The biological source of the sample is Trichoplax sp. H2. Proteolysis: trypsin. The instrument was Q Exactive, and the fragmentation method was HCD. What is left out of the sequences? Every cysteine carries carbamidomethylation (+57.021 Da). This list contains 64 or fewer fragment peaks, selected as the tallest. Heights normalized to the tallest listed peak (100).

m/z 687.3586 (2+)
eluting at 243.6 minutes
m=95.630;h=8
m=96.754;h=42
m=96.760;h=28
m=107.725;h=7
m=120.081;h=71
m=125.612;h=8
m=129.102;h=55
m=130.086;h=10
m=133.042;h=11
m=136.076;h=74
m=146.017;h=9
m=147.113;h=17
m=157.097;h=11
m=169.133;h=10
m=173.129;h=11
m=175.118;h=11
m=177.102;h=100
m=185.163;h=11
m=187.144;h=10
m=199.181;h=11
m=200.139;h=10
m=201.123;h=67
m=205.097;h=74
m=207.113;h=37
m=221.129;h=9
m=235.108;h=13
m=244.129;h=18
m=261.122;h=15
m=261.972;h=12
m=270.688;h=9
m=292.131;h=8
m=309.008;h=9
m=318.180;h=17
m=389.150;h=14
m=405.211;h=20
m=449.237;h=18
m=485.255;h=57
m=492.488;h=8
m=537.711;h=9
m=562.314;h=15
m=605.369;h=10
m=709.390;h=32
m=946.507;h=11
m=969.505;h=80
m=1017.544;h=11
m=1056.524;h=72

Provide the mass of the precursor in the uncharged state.
Subtract 1.00728 from the m/z and multiply the result by 2: 1372.703 Da.

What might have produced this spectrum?
GFISPYFINTSK
Estimated confidence: very high
Other possibilities: -

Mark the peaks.
y1 = 147.113 | y4 = 449.237 | y5 = 562.314 | y6 = 709.390 | y8 = 969.505 | y8++ = 485.255 | y9 = 1056.524 | b2 = 205.097 | b3 = 318.180 | b4 = 405.211 | y1-H2O = 129.102 | y1-NH3 = 130.086 | a2 = 177.102 | int IS-CO = 173.129 | int IS = 201.123 | int PY = 261.122 | F immonium = 120.081 | Y immonium = 136.076

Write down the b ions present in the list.
b2, b3 and b4.

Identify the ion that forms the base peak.
That's a2 at m/z 177.102, in other words the first 2 residues (GF), charge 1+, minus CO.

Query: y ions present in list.
y1, y4, y5, y6, y8 and y9.